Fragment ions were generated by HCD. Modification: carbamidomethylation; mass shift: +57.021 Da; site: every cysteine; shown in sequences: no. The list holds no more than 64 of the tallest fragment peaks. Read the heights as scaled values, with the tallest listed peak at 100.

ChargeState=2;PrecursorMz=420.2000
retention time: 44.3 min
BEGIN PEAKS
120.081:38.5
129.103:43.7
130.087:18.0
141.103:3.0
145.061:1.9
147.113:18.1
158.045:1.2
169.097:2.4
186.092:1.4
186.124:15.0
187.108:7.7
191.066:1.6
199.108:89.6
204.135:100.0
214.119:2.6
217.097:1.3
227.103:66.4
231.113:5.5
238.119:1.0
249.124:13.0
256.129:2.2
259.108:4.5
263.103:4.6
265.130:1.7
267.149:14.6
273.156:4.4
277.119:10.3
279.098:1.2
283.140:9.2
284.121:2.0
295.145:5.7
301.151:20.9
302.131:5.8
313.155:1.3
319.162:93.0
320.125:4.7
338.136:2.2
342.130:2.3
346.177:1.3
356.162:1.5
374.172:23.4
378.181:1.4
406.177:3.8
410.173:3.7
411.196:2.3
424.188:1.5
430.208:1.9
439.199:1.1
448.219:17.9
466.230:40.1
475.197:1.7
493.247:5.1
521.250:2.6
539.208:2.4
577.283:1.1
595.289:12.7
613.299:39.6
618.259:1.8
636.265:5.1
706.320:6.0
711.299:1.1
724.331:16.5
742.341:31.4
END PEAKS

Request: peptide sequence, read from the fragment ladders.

The precursor ion (m/z 420.2000, charge 2+) has a neutral mass of 838.385 Da.

Take water plus a proton (19.018) as the start and read the y series from the C-terminus:
y1 147.113: +128.095 = K
y2 204.135: +57.022 = G
y3 319.162: +115.027 = maybe D
y4 466.230: +147.068 = F
y5 613.299: +147.069 = F
y6 742.341: +129.042 = E
Step from the last y ion to MH+: 97.05 = P

b ladder from the N-terminus, baseline proton = 1.007:
b2 227.103: +226.096 = a gap (could be E + P, in either order)
b3 374.172: +147.069 = F
b5 636.265: +262.093 = a gap (could be D + F, or M + M, in either order)
Step from the last b ion to MH+ less water: 185.12 = a gap (could be G + K, in either order)

Partial sequence: PEFF[115.027]GK.

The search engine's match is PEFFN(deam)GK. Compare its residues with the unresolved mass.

Gap 115.027 -> N(deam) (115.027)
Whole peptide: calculated 838.386 Da, measured 838.385.

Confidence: 99%
Fragment matches:
ion	m/z
y1	147.113
y2	204.135
y3	319.162
y4	466.230
y5	613.299
y6	742.341
b2	227.103
b3	374.172
b5	636.265
y1-H2O	129.103
y1-NH3	130.087
y2-H2O	186.124
y2-NH3	187.108
y3-H2O	301.151
y3-NH3	302.131
y4-H2O	448.219
y6-H2O	724.331
b3-H2O	356.162
b5-H2O	618.259
a2	199.108
a3	346.177
p-H2O 2+	411.196
internal EF-CO	249.124
internal EF-H2O	259.108
internal FN(deam)	263.103
internal FF-CO	267.149
internal EF	277.119
internal FF	295.145
internal FN(deam)G	320.125
internal EFF-H2O	406.177
internal FFN(deam)	410.173
internal EFF	424.188
imm F	120.081